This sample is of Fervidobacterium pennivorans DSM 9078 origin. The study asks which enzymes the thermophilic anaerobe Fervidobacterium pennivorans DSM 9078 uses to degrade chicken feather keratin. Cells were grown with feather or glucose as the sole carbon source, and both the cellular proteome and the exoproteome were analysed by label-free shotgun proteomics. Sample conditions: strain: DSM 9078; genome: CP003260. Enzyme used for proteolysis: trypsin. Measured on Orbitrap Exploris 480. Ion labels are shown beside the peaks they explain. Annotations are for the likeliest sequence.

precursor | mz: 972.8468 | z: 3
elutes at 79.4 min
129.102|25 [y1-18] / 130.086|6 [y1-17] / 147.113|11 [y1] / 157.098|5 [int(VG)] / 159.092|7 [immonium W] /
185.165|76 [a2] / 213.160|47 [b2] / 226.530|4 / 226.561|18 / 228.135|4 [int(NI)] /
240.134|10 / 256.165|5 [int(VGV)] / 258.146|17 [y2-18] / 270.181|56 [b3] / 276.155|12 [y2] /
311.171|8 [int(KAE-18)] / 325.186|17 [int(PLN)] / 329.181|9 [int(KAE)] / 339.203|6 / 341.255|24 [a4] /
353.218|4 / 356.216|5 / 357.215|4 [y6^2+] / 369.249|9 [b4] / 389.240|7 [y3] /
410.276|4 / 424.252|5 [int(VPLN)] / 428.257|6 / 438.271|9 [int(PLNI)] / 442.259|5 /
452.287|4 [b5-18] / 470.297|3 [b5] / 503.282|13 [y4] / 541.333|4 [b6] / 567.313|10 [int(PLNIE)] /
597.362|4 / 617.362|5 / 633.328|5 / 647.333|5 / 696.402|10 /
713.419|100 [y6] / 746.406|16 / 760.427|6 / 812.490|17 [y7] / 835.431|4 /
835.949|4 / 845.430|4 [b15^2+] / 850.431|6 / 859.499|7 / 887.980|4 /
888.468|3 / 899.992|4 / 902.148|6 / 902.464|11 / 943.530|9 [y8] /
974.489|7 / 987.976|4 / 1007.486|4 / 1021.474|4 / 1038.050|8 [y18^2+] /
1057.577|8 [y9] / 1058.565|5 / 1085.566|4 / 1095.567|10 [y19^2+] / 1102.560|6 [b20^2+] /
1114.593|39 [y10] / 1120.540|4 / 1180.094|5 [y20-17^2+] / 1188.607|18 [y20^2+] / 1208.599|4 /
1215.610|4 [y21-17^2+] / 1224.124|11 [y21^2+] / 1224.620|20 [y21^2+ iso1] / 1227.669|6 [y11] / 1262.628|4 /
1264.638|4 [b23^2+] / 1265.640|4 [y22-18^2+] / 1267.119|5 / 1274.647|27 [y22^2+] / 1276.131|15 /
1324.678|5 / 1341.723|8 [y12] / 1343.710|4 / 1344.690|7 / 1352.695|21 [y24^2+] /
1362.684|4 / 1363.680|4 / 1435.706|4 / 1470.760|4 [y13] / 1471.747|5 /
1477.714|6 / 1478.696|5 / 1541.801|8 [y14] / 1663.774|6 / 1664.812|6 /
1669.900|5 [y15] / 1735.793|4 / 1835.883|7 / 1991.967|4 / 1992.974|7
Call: IVGVTAWDNYKKAENIGNMVPLNIEK, very high, 99%
PTMs: none | Chemical formula: C131H210N34O39S | Matched intensity: 71% | Bonds covered: 21 of 25 | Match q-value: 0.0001 | Measured neutral mass: 2915.519 Da | Order not shown by the fragments: I1-V2, N9-K11, P21-L22